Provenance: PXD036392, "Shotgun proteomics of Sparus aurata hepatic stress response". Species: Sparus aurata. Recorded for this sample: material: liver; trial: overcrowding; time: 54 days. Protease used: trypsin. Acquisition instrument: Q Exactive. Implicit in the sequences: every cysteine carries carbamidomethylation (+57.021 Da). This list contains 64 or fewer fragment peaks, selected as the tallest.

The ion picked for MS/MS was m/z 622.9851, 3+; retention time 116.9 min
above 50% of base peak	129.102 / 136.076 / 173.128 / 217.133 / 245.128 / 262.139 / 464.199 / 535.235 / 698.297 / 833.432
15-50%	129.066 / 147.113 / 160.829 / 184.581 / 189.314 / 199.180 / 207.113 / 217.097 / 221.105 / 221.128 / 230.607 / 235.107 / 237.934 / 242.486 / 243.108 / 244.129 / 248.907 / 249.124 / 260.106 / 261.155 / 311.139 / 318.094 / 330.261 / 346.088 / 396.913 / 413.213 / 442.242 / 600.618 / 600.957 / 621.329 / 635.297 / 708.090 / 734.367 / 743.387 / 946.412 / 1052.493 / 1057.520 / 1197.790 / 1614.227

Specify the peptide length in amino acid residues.
The peptide is 17 residues long.

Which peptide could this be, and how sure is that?
FSFPFLASHVVSASENK (confident)

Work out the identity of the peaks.
129.102 = y1-18; 147.113 = y1; 207.113 = a2; 217.097 = b2-18; 230.607 = y4-17(2+); 235.107 = b2; 244.129 = y2-17; 261.155 = y2; 621.329 = y12(2+); 635.297 = y6; 734.367 = y7; 743.387 = y14(2+); 833.432 = y8; 1057.520 = y10